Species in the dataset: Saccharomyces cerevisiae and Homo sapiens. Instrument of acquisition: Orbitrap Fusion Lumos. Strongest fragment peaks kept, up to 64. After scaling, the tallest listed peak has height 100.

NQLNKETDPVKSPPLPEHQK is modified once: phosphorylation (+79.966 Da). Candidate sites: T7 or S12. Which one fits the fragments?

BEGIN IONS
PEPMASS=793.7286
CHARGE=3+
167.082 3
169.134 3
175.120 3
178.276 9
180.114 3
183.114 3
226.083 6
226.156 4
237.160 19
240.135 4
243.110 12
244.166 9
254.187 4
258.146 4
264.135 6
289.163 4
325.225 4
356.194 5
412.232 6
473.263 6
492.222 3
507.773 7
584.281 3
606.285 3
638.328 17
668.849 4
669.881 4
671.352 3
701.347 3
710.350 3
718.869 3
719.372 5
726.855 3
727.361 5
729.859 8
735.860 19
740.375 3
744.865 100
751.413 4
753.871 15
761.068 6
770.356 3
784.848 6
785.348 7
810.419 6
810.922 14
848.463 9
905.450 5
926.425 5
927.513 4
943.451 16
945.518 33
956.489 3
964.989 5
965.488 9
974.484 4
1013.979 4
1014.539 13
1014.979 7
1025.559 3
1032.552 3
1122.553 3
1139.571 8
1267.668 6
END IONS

The modification is assigned to S12: NQLNKETDPVKS(+79.97)PPLPEHQK. Fits S12, not T7: b8 at 943.451, b10 at 1139.571 and b11 at 1267.668.

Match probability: 99%
Annotated peaks:
- b2-NH3, 226.083
- b2, 243.110
- y2-NH3, 258.146
- int(PVK), 325.225
- b3, 356.194
- y3, 412.232
- y8(2+), 473.263
- int(PVKS(+79.97)), 492.222
- y9-H3PO4(2+), 507.773
- y5, 638.328
- b12-H3PO4(2+), 668.849
- y12-H3PO4(2+), 669.881
- int(PPLPEH), 671.352
- b6-NH3, 710.350
- y12(2+), 718.869
- y6, 751.413
- prec-H3PO4(3+), 761.068
- b7-H2O, 810.419
- y7, 848.463
- b8-NH3, 926.425
- y8-H2O, 927.513
- b8, 943.451
- y8, 945.518
- y9-H3PO4, 1014.539
- b10-NH3, 1122.553
- b10, 1139.571
- b11, 1267.668